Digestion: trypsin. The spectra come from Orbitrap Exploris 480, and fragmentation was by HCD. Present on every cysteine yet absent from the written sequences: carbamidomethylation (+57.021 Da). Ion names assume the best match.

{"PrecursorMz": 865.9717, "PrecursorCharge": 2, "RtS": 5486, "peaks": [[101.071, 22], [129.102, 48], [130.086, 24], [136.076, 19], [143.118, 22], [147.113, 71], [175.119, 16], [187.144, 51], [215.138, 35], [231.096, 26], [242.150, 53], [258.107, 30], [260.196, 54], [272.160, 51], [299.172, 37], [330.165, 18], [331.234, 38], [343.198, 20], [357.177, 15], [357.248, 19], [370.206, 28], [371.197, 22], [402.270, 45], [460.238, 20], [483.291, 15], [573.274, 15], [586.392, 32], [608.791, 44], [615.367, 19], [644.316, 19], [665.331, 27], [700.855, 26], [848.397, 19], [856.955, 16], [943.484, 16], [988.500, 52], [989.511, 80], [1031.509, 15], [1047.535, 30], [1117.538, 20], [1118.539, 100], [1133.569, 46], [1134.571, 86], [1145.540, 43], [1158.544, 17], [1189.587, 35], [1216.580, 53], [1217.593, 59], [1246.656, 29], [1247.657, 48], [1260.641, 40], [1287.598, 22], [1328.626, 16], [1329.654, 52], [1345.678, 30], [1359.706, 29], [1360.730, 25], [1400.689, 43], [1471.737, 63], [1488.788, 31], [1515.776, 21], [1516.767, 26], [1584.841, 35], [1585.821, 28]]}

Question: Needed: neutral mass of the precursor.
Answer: 1729.929 Da, i.e. (m/z − 1.00728) × 2.

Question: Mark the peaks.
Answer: 147.11 [y1], 260.20 [y2], 331.23 [y3], 402.27 [y4], 586.39 [y6], 615.37 [y12++], 943.48 [b9], 1145.54 [b11], 573.27 [b11++], 1216.58 [b12], 608.79 [b12++], 1329.65 [b13], 665.33 [b13++], 1400.69 [b14], 700.86 [b14++], 1471.74 [b15], 129.10 [y1-H2O], 130.09 [y1-NH3], 856.96 [precursor-H2O++], 272.16 [AIS internal], 1217.59 [b12 isotope]

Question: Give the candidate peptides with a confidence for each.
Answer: VSEADRTAISDAIAALK (confidence 99%)

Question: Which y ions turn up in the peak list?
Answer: y1, y2, y3, y4, y6 and y12.

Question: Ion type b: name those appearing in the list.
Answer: b9, b11, b12, b13, b14 and b15.

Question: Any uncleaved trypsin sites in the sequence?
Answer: 1 skipped, after R6.

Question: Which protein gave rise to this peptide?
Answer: Chaperone protein DnaK (dnaK, Q1MN11, Rhizobium johnstonii), residues 552 to 568 (shared; other genes: 2).